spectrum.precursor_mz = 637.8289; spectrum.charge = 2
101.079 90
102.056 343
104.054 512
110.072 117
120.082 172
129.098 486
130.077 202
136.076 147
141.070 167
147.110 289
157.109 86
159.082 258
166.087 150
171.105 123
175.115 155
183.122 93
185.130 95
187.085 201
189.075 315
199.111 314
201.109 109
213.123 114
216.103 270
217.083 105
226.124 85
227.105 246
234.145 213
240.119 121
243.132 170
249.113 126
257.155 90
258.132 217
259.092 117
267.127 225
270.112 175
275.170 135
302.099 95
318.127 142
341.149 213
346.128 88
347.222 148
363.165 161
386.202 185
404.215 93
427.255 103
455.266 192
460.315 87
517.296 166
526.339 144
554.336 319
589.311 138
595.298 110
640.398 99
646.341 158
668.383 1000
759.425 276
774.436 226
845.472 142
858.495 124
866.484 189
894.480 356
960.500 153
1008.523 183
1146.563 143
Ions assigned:
* 147.110 = y1
* 275.170 = y2
* 404.215 = y3
* 517.296 = y4
* 646.341 = y5
* 759.425 = y6
* 858.495 = y7
* 386.202 = y3-18
* 270.112 = b3-18
* 102.056 = E immonium
Peptide call: ASEEVLEIEQK
Assignment confidence: probable
Bonds covered: 7 of 10; Order taken from the database: A1-E4

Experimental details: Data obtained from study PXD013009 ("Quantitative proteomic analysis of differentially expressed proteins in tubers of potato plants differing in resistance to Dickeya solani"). Sample source (organism): Solanum tuberosum. The sample: material: tuber tissue. Proteins were proteolysed with trypsin. Acquired on Q Exactive.